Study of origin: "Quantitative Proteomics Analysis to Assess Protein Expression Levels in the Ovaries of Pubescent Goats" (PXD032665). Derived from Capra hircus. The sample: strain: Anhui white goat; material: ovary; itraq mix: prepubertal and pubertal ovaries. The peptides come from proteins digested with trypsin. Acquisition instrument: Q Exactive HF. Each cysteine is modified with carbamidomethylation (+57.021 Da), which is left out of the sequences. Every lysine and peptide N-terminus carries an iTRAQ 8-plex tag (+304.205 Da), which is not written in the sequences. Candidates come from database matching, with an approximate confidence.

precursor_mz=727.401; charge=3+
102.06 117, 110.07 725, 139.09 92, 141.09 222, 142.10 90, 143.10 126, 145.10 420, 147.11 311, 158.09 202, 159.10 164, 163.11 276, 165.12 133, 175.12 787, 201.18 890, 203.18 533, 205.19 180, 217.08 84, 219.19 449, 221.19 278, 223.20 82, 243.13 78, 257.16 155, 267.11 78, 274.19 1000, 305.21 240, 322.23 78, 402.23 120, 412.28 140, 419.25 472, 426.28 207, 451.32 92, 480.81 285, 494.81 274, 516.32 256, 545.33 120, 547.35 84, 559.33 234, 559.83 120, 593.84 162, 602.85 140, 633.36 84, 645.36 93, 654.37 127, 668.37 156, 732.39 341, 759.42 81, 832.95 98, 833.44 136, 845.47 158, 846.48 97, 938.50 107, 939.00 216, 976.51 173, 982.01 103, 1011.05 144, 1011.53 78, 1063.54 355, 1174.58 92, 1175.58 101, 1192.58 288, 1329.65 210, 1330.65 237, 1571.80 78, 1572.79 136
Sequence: NKHESMISELEVR
ID confidence: firm
Close rivals: none
Mods: only the fixed ones | Chemical formula: C79[13C]14H158N26[15N]2O29S | Monoisotopic mass: 2179.1881 Da | Cleavages seen: 11 of 12 | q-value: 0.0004 | Neutral mass: 2179.181 Da
Fragment assignments: 175.12 y1, 274.19 y2, 516.32 y4, 645.36 y5, 732.39 y6, 845.47 y7, 976.51 y8, 1063.54 y9, 1192.58 y10, 1329.65 y11, 419.25 b1, 426.28 b2^2+, 494.81 b3^2+, 559.33 b4^2+, 602.85 b5^2+, 668.37 b6^2+, 832.95 b9^2+, 158.09 y1-17, 257.16 y2-17, 1174.58 y10-18, 1175.58 y10-17, 593.84 b5-18^2+, 759.42 b8-18^2+, 217.08 internal-ES, 243.13 internal-EL, 267.11 internal-HE, 102.06 imm E, 110.07 imm H, 305.21 cleaved tag, 833.44 b9^2+ isotope, 1330.65 y11 isotope